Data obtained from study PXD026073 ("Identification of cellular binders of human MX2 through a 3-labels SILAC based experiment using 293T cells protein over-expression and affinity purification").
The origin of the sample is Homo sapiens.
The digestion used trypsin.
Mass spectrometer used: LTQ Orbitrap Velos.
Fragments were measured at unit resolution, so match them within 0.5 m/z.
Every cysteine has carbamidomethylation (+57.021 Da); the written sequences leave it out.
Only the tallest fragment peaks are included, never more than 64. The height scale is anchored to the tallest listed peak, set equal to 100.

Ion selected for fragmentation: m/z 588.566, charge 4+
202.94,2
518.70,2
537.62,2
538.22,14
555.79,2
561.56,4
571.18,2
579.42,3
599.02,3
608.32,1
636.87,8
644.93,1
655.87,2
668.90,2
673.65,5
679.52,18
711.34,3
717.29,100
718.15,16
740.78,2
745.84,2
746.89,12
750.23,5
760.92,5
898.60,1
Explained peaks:
y21^3 746.89
b7 750.23
b15^2 760.92
b5-18 538.22
y20^3 or b14-17^2 717.29
First choice: LSFAHPPSAEVEAIALATLHDR[+6.0201] - highly likely
Elemental formula: C99[13C]6H165N29O32
Monoisotopic mass: 2350.2377 Da
Explained intensity: 63%
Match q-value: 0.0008
Taxon: Homo sapiens